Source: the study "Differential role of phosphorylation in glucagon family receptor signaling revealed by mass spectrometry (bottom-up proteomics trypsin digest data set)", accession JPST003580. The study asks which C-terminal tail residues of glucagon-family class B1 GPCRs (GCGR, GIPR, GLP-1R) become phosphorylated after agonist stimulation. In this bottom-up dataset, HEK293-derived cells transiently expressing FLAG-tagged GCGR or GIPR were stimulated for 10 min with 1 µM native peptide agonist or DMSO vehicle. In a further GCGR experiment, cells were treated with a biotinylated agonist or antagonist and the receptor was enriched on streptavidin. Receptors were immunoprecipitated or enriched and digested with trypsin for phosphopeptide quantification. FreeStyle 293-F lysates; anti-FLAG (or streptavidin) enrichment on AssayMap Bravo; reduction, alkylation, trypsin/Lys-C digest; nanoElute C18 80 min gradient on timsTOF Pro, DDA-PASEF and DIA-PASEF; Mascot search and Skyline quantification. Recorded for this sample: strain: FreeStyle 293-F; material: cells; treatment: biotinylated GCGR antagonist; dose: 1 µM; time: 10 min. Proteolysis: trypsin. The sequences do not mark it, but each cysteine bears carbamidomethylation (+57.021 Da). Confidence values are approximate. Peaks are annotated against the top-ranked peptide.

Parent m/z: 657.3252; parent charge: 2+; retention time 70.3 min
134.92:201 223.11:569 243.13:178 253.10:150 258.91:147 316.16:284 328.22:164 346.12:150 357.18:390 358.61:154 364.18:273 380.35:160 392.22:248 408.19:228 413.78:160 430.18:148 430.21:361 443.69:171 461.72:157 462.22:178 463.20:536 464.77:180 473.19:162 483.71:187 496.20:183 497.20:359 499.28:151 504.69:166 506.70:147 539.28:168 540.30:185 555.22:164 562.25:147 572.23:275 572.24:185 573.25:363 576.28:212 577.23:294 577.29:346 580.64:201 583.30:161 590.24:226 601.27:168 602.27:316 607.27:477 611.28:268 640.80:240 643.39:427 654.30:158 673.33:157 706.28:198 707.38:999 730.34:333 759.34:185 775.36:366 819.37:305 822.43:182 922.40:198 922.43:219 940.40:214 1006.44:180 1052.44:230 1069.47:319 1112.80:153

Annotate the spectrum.
392.22 is y3 | 539.28 is y4 | 707.38 is y6 | 364.18 is b3 | 607.27 is b5 | 775.36 is b7 | 922.43 is b8 | 1069.47 is b9 | 328.22 is y3-64 | 590.24 is b5-17 | 1052.44 is b9-17 | 223.11 is a2 | 316.16 is PAF internal | 357.18 is LEN internal | 430.21 is NPAF internal | 463.20 is PAFM[Oxidation] internal | 576.28 is PAFM[Oxidation]L internal

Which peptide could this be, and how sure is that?
SYLENPAFM[Oxidation]LL
Confidence: 98%
Alternatives: n/a

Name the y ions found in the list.
y3, y4 and y6.